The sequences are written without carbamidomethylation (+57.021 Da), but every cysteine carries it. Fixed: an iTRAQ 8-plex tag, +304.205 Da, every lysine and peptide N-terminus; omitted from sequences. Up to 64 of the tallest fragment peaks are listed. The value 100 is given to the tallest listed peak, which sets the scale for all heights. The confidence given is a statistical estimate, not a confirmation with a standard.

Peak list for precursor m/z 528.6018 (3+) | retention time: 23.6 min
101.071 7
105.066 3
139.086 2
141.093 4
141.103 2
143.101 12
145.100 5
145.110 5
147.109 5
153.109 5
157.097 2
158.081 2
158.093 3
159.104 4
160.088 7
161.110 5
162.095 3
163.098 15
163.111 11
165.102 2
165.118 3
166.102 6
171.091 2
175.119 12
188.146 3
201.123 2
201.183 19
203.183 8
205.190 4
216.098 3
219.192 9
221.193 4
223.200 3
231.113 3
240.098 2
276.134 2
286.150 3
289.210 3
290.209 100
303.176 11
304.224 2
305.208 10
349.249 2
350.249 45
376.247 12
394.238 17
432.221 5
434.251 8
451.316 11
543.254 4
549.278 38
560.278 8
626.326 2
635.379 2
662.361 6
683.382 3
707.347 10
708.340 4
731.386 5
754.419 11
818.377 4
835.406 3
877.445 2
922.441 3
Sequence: EDLSQFQEQR
Conf.: 0.99
Elemental formula: C60[13C]7H106N19[15N]O24
Error: -3.7 ppm
Matched intensity: 25%
Bond coverage: 9 of 9
Protein: Gas vesicle protein C (gvpC, B0JPL0)
Protein's organism: Microcystis aeruginosa
Order taken from the database: none
Marked peaks:
| m/z | ion |
|---|---|
| 101.071 | immonium Q |
| 158.093 | y1-NH3+ |
| 175.119 | y1+ |
| 286.150 | y2-NH3+ |
| 303.176 | y2+ |
| 432.221 | y3+ |
| 434.251 | b1+ |
| 543.254 | y4-NH3+ |
| 549.278 | b2+ |
| 560.278 | y4+ |
| 662.361 | b3+ |
| 707.347 | y5+ |
| 731.386 | b4-H2O+ |
| 818.377 | y6-NH3+ |
| 835.406 | y6+ |
| 877.445 | b5+ |
| 922.441 | y7+ |

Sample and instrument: Material from Microcystis aeruginosa was analysed. Sample details: strain: FACHB-905; material: cells; medium: BG-11 with varied phosphorus; time: 7 days; mixed conditions: phosphorus 5.4 mg/L (2 replicates), 0.054 mg/L (3 replicates), 0 mg/L (3 replicates); fraction: SCX fraction 10. Proteins were subjected to digestion with trypsin. Fragmentation: HCD; instrument: Q Exactive HF.